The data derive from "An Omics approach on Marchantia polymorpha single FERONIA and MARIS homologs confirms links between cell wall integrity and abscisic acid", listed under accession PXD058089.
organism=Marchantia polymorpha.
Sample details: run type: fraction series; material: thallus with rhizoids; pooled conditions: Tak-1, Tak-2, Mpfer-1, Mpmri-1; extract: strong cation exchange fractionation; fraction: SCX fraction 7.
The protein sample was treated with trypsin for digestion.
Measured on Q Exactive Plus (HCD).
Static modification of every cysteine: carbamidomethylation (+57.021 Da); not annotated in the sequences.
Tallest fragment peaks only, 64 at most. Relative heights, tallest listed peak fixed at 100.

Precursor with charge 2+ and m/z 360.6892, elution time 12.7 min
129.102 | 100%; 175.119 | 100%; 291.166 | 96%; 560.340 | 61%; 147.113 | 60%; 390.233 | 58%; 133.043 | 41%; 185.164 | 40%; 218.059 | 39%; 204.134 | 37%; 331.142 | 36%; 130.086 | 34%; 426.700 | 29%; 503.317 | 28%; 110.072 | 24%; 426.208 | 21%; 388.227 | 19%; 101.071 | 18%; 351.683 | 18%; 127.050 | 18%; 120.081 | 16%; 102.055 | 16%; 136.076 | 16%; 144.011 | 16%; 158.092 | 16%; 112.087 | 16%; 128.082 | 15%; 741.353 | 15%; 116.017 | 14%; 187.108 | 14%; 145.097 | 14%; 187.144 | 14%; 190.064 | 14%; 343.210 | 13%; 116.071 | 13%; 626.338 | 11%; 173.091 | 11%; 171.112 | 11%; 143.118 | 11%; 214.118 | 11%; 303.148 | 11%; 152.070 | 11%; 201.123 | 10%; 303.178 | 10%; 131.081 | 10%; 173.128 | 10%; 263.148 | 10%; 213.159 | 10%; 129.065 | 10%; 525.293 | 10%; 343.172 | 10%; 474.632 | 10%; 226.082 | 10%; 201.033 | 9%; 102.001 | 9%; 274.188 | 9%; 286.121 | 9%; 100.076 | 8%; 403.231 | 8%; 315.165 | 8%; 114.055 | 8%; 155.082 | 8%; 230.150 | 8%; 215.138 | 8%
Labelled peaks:
y1 +K 147.11
y2 +G 204.13
y3 +S 291.17
y4 +V 390.23
y5 +L 503.32
y6 +G 560.34
b2 +CG 218.06
b3 +L 331.14
y1-H2O 129.10
y1-NH3 130.09
y2-NH3 187.11
a1 133.04
a2 190.06
a3 303.15
precursor-H2O 2+ 351.68
Matches:
1. CGLVSGK - high, 99%
Calculated mass: 719.3636 Da | Share of listed intensity explained: 47% | Bond coverage: 6 of 6 | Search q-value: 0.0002 | Neutral mass: 719.364 Da